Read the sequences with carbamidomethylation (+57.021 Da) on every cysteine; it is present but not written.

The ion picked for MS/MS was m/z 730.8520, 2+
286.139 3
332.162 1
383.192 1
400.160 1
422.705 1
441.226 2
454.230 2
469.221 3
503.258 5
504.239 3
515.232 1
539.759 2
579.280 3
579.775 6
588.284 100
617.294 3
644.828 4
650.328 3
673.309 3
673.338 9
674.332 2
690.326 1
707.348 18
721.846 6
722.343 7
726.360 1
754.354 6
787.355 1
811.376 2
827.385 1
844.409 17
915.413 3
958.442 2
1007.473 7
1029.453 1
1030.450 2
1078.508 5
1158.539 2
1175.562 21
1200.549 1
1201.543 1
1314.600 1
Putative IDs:
1) DGIPAYHGFGGQNK 99%
Theoretical neutral mass: 1459.6844 Da; Precursor error: +3.4 ppm; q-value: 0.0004; Precursor neutral mass: 1459.689 Da
Peak assignments: 286.139 is b3+, 332.162 is internal PAY, 383.192 is b4+, 422.705 is y8++, 454.230 is b5+, 469.221 is internal PAYH, 503.258 is y5+, 504.239 is y9++, 539.759 is y10++, 579.775 is y11-NH3++, 588.284 is y11++, 617.294 is b6+, 644.828 is y12++, 650.328 is y6+, 673.309 is internal PAYHGF, 673.338 is y13++, 690.326 is y7-NH3+, 707.348 is y7+, 721.846 is parent-H2O++, 722.343 is parent-NH3++, 726.360 is a7+, 754.354 is b7+, 811.376 is b8+, 827.385 is y8-NH3+, 844.409 is y8+, 958.442 is b9+, 1007.473 is y9+, 1078.508 is y10+, 1158.539 is y11-NH3+, 1175.562 is y11+, 1200.549 is b12+, 1201.543 is b12+ iso1, 1314.600 is b13+

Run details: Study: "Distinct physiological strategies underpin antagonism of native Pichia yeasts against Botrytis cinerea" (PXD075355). The study covers Pichia kudriavzevii and Pichia kluyveri. Sample details: material: cells from culture; treatment: mono-culture. The peptides come from proteins digested with trypsin. Instrument | timsTOF Pro.